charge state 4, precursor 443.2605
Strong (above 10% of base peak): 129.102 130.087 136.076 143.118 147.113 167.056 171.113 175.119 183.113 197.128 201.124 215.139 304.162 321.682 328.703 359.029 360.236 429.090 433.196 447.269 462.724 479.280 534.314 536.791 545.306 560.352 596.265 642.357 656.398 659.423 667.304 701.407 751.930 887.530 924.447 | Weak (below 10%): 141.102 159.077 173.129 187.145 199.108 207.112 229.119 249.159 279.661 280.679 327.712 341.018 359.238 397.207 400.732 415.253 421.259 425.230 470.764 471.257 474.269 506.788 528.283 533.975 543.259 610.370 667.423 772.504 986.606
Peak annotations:
* 143.118 = a2
* 171.113 = b2
* 175.119 = y1
* 280.679 = y5(2+)
* 360.236 = y3
* 400.732 = y15(4+)
* 415.253 = y11(3+)
* 447.269 = y4
* 533.975 = y15(3+)
* 534.314 = y15(3+) 13C
* 560.352 = y5
* 659.423 = y6
* 701.407 = y13(2+)
* 751.930 = y14(2+)
* 772.504 = y7
* 887.530 = y8
* 986.606 = y9
Peptide: VAPTSAEKVDLVLSGKR
Estimated probability: 99%
Mods: none; Monoisotopic mass: 1769.0047 Da; Precursor mass error: +4.6 ppm; Share of listed intensity explained: 31%; Bond coverage: 12 of 16; Taxon: Homo sapiens; Order not fixed by the main ion series: V1-A2, S5-A6, E7-K8, G15-K16

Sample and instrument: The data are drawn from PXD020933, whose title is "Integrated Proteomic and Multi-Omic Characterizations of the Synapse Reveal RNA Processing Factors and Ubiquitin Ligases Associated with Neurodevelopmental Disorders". Species in the dataset: Homo sapiens and Mus musculus. PSD fractionation (sucrose/Triton/deoxycholate) or antibody immunoprecipitation from cortex lysate; SDS-PAGE, gel slices trypsin-digested, peptides extracted, stage-tip desalting; nanoLC (EASY-nLC1200) on Q Exactive Plus Orbitrap. Recorded for this sample: strain: hiPSC-derived induced neurons; material: induced neurons; time: 3 weeks; extract: postsynaptic density fraction. Protein cleavage by trypsin. Fragment ions were generated by HCD.